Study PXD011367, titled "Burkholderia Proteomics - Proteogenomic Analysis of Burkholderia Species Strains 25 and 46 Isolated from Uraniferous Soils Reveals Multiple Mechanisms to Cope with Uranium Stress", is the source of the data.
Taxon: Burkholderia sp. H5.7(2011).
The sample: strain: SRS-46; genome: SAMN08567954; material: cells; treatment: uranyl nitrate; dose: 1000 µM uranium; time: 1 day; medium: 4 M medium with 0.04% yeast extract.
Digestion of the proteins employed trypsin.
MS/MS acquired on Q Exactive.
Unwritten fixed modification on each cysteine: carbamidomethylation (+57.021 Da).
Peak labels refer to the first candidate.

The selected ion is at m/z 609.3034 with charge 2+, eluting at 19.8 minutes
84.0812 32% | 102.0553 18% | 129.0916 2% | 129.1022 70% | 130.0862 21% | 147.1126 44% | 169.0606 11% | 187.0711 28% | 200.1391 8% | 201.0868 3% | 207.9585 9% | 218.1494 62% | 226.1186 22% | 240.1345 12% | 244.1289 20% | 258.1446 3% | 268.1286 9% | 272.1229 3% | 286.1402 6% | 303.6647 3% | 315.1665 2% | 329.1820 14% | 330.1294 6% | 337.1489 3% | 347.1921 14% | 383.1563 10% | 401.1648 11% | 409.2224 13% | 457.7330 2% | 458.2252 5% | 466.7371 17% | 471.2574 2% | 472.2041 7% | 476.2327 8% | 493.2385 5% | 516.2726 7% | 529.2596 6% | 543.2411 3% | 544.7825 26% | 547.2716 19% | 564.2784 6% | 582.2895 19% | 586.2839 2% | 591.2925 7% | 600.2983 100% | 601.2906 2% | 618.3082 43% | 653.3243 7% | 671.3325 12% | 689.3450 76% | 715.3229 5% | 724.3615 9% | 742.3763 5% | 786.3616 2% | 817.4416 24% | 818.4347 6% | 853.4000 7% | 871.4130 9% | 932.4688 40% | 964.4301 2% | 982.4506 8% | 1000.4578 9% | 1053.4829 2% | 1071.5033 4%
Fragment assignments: 600.2983 = b6; 689.3450 = y7; 129.1022 = y1-H2O; 218.1494 = y2; 147.1126 = y1; 618.3082 = y6; 932.4688 = y9; 84.0812 = imm K-NH3; 187.0711 = b2; 544.7825 = y11^2+; 817.4416 = y8; 130.0862 = y1-NH3; 244.1289 = internal DK; 547.2716 = y5; 582.2895 = b6-H2O; 102.0553 = a1; 466.7371 = y9^2+; 329.1820 = y3-H2O; 347.1921 = y3; 409.2224 = y8^2+; 671.3325 = b7; 401.1648 = b4; 169.0606 = b2-H2O; 383.1563 = b4-H2O; 268.1286 = b3-H2O; 724.3615 = b8-H2O; 1000.4578 = b10; 871.4130 = b9; 476.2327 = y4; 982.4506 = b10-H2O; 200.1391 = y2-H2O; 516.2726 = y10^2+; 853.4000 = b9-H2O; 653.3243 = b7-H2O; 529.2596 = b5; 330.1294 = internal AEE; 286.1402 = b3; 458.2252 = y4-H2O; 742.3763 = b8; 1071.5033 = b11; 258.1446 = a3; 272.1229 = internal GVD; 201.0868 = internal AE; 315.1665 = internal DKA; 457.7330 = y9-H2O^2+; 1053.4829 = b11-H2O
Leading candidate: EGVDKAAAEEAK (firm)
Mods: none
Chemical formula: C50H84N14O21
Calculated monoisotopic mass: 1216.5935 Da
Precursor mass error: -1.1 ppm
Explained intensity: 90%
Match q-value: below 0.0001
Precursor neutral mass: 1216.592 Da
Order not shown by the fragments: none